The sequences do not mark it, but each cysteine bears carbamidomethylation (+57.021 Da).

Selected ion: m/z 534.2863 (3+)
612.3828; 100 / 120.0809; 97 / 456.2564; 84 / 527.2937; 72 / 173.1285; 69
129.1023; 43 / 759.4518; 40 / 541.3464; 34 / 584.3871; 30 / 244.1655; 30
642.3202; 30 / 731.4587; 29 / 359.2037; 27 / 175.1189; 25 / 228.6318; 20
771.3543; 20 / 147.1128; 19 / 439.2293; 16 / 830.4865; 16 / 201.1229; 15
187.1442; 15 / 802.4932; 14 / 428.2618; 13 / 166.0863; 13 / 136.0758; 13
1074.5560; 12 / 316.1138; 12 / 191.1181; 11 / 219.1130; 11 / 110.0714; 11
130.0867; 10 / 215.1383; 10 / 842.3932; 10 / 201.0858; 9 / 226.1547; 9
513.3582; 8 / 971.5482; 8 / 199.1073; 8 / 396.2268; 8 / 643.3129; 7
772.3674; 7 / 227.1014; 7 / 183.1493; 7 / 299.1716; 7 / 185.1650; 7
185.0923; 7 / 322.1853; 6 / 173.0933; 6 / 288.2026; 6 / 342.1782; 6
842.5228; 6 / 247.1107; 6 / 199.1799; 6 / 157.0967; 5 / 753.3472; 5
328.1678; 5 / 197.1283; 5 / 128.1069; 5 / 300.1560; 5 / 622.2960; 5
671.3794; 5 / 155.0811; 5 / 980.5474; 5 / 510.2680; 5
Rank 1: RASLLAFAEDAPPSR
Reliability: almost certain
Error: +0.1 ppm | Share of listed intensity explained: 71% | Bond coverage: 10 of 14 | Observed mass: 1599.837 Da
Fragment annotation:
612.3828; 100 [b6] / 120.0809; 97 [F immonium] / 456.2564; 84 [y4] / 527.2937; 72 [y5] / 173.1285; 69 [SL-28 internal]
129.1023; 43 [unknown] / 759.4518; 40 [b7] / 541.3464; 34 [b5] / 584.3871; 30 [a6] / 244.1655; 30 [unknown]
642.3202; 30 [y6] / 731.4587; 29 [a7] / 359.2037; 27 [y3] / 175.1189; 25 [y1] / 228.6318; 20 [y4^2]
771.3543; 20 [unknown] / 147.1128; 19 [unknown] / 439.2293; 16 [y4-17] / 830.4865; 16 [b8] / 201.1229; 15 [SL internal]
187.1442; 15 [unknown] / 802.4932; 14 [a8] / 428.2618; 13 [b4] / 166.0863; 13 [unknown] / 136.0758; 13 [unknown]
1074.5560; 12 [b10] / 316.1138; 12 [AED internal] / 191.1181; 11 [AF-28 internal] / 219.1130; 11 [AF internal] / 110.0714; 11 [unknown]
130.0867; 10 [unknown] / 215.1383; 10 [unknown] / 842.3932; 10 [y8] / 201.0858; 9 [AE internal] / 226.1547; 9 [unknown]
513.3582; 8 [unknown] / 971.5482; 8 [unknown] / 199.1073; 8 [unknown] / 396.2268; 8 [unknown] / 643.3129; 7 [unknown]
772.3674; 7 [unknown] / 227.1014; 7 [unknown] / 183.1493; 7 [unknown] / 299.1716; 7 [unknown] / 185.1650; 7 [unknown]
185.0923; 7 [PS internal] / 322.1853; 6 [unknown] / 173.0933; 6 [AE-28 internal] / 288.2026; 6 [unknown] / 342.1782; 6 [y3-17]
842.5228; 6 [unknown] / 247.1107; 6 [unknown] / 199.1799; 6 [unknown] / 157.0967; 5 [PS-28 internal] / 753.3472; 5 [y7-18]
328.1678; 5 [unknown] / 197.1283; 5 [unknown] / 128.1069; 5 [unknown] / 300.1560; 5 [unknown] / 622.2960; 5 [unknown]
671.3794; 5 [unknown] / 155.0811; 5 [unknown] / 980.5474; 5 [unknown] / 510.2680; 5 [y5-17]

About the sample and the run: Tandem mass spectra were obtained by HCD. Material: synthetic peptides.